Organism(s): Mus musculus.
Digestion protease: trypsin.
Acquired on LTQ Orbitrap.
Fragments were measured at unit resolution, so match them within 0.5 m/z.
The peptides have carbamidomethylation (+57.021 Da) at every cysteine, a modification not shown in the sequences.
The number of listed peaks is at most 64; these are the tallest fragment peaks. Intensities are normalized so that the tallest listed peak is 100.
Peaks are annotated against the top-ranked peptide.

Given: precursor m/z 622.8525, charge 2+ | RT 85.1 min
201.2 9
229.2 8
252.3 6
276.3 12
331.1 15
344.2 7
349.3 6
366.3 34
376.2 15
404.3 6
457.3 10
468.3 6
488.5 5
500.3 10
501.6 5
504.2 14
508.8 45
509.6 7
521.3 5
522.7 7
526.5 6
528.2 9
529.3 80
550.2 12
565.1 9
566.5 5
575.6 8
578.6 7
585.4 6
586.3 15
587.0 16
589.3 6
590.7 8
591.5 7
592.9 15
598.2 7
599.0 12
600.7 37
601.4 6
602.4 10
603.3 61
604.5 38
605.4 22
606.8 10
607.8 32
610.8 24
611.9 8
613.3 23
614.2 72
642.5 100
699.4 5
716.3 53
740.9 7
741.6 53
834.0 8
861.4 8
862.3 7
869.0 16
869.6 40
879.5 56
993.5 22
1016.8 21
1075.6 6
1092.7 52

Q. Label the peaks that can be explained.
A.
- 201.2: a2+
- 229.2: b2+
- 252.3: y2+
- 349.3: y3-NH3+
- 366.3: y3+
- 376.2: b3+
- 504.2: b4+
- 508.8: y8++
- 529.3: y4+
- 585.4: b5-H2O+
- 586.3: b5-NH3+
- 603.3: b5+
- 614.2: p-H2O++
- 642.5: y5+
- 699.4: b6-NH3+
- 716.3: b6+
- 741.6: y6+
- 869.6: y7+
- 879.5: b7+
- 993.5: b8+
- 1016.8: y8+
- 1075.6: b9-NH3+
- 1092.7: b9+

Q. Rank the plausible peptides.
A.
1. DLFQVIYNVK[Label:13C(6)]	confident

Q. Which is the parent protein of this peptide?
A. Disabled homolog 2 (Dab2, P98078), residues 164 to 173.

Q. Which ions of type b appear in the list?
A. b2, b3, b4, b5, b6, b7, b8 and b9.

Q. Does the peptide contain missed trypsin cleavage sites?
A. There are none.

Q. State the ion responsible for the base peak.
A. Ion y5+ is the peak at m/z 642.5: the last 5 residues (IYNVK), charge 1+.